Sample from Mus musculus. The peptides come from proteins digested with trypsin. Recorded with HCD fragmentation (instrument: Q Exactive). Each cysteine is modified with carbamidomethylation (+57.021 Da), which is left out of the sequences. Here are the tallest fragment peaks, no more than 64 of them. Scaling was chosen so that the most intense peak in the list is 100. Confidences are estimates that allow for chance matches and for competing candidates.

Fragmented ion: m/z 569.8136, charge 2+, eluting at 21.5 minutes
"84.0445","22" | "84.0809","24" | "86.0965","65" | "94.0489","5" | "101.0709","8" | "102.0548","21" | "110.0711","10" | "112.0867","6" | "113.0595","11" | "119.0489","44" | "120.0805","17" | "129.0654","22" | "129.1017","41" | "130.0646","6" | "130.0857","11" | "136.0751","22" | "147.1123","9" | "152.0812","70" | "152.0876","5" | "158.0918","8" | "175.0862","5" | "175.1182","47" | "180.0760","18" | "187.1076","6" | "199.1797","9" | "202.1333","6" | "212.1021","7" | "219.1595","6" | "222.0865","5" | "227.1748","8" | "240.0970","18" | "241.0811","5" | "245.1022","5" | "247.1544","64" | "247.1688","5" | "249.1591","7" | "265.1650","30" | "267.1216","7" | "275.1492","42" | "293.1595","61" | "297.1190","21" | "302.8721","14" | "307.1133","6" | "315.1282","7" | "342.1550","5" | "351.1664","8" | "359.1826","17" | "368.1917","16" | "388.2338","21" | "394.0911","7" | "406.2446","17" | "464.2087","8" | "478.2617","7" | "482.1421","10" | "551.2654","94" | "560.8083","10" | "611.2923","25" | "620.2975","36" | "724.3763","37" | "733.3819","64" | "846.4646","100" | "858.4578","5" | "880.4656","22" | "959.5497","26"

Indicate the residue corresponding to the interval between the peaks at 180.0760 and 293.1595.
That is a gap of 113.0835, so it matches leucine or isoleucine (L/I) (residue mass 113.0841).

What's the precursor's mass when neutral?
Take the m/z, subtract 1.00728, multiply what remains by 2, and you get 1137.613 Da.

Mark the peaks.
175.1182 [y1 +R], 464.2087 [y4 +SSD], 620.2975 [y6 +GV], 733.3819 [y7 +I], 846.4646 [y8 +I], 959.5497 [y9 +L], 180.0760 [b1 +(+42.01)-H], 293.1595 [b2 +L], 406.2446 [b3 +I], 158.0918 [y1-NH3], 275.1492 [b2-H2O], 388.2338 [b3-H2O], 152.0812 [a1], 265.1650 [a2], 560.8083 [precursor-H2O++], 187.1076 [internal-VS], 199.1797 [internal-LI-CO], 227.1748 [internal-LI], 86.0965 [Imm-L/I], 110.0711 [Imm-H], 112.0867 [Imm-R-NH3]

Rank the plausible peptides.
(+42.01)-HLIIGVSSDR, probability 0.85

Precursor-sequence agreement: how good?
Theoretical m/z 569.8144; mass error -1.4 ppm.

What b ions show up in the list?
b1, b2 and b3.

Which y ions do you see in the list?
y1, y4, y6, y7, y8 and y9.